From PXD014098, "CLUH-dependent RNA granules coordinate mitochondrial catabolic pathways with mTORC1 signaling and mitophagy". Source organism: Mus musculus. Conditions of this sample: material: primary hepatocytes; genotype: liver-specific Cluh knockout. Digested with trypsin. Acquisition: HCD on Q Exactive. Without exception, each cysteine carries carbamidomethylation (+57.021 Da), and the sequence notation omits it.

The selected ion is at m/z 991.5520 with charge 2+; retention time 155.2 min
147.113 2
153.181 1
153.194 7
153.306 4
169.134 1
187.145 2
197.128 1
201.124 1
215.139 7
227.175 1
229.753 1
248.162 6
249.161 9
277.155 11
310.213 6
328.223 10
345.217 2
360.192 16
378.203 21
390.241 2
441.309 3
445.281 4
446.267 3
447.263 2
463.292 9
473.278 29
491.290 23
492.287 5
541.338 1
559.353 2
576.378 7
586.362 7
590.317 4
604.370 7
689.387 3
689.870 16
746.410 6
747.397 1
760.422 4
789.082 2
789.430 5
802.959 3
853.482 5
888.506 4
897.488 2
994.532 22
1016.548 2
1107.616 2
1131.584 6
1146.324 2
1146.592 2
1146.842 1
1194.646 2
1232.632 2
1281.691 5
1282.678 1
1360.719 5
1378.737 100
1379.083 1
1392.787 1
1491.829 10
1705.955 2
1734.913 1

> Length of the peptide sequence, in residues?
Peptide length = 18 residues.

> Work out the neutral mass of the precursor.
Mass (neutral) 1981.089 Da, computed as (m/z − 1.00728) × 2.

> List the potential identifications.
YITLLPSSLPHAVVQDTK
How sure: 99%
Alternative assignments: -

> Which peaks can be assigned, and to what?
- 147.113: y(1)
- 248.162: y(2)
- 590.317: y(5)
- 689.387: y(6)
- 760.422: y(7)
- 897.488: y(8)
- 994.532: y(9)
- 1107.616: y(10)
- 1194.646: y(11)
- 1281.691: y(12)
- 1378.737: y(13)
- 689.870: y(13)²⁺
- 746.410: y(14)²⁺
- 802.959: y(15)²⁺
- 1705.955: y(16)
- 853.482: y(16)²⁺
- 277.155: b(2)
- 378.203: b(3)
- 491.290: b(4)
- 604.370: b(5)
- 1392.787: b(13)
- 1360.719: y(13)-H2O
- 360.192: b(3)-H2O
- 473.278: b(4)-H2O
- 586.362: b(5)-H2O
- 249.161: a(2)
- 463.292: a(4)
- 576.378: a(5)
- 187.145: IT-CO internal
- 197.128: IT-H2O internal
- 201.124: SL internal
- 215.139: IT internal
- 227.175: LL internal
- 310.213: ITL-H2O internal
- 328.223: ITL internal
- 441.309: ITLL internal

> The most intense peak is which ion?
For m/z 1378.737, the assignment is y(13): the last 13 residues (PSSLPHAVVQDTK), charge 1+.

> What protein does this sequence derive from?
Cytochrome P450 2C44 (Cyp2c23, E9Q5K4), residues 362 to 379.

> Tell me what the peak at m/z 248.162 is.
m/z 248.162 represents y(2), namely the last 2 residues (TK), charge 1+.

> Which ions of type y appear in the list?
y1, y2, y5, y6, y7, y8, y9, y10, y11, y12, y13, y14, y15 and y16.